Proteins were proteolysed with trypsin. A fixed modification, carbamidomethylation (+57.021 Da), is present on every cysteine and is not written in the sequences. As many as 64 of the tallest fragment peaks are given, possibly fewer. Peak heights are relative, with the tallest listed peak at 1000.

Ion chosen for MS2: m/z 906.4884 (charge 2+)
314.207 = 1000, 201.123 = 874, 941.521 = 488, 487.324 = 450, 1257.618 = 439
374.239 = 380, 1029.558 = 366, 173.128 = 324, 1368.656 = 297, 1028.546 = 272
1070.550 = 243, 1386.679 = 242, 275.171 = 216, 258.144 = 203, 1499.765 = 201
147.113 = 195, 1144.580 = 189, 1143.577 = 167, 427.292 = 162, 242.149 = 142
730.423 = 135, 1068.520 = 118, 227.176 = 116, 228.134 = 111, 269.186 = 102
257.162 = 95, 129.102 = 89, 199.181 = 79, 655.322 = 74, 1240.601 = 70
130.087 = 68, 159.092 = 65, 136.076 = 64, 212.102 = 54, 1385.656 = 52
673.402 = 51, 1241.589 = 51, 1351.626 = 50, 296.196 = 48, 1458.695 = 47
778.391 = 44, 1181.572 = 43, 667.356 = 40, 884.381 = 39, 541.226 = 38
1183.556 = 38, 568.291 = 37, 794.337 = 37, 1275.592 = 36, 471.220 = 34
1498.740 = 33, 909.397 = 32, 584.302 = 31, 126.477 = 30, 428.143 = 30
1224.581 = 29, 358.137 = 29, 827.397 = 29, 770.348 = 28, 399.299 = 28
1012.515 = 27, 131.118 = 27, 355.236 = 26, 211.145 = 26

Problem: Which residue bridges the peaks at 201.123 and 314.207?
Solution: The gap comes to 113.084. The residue that fits is leucine or isoleucine (L/I), residue mass 113.084.

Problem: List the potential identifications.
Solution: SLLLQNDSPNGWIVQK (confident, 99%)

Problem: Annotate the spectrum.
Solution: 129.102 = y1-H2O, 130.087 = y1-NH3, 147.113 = y1, 159.092 = immonium W, 173.128 = a2, 199.181 = internal LL-CO, 201.123 = b2, 212.102 = internal PN, 227.176 = internal LL, 228.134 = internal VQ, 242.149 = internal LQ, 257.162 = y2-H2O, 258.144 = y2-NH3, 275.171 = y2, 296.196 = b3-H2O, 314.207 = b3, 355.236 = internal LLQ, 358.137 = internal QND, 374.239 = y3, 427.292 = b4, 471.220 = internal LQND, 487.324 = y4, 568.291 = internal PNGWI, 667.356 = internal PNGWIV, 673.402 = y5, 730.423 = y6, 941.521 = y8, 1028.546 = y9, 1143.577 = y10, 1144.580 = y10 isotope, 1240.601 = y11-NH3, 1257.618 = y11, 1368.656 = y12-NH3

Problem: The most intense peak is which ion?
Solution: Ion b3 is the peak at m/z 314.207: the first 3 residues (SLL), charge 1+.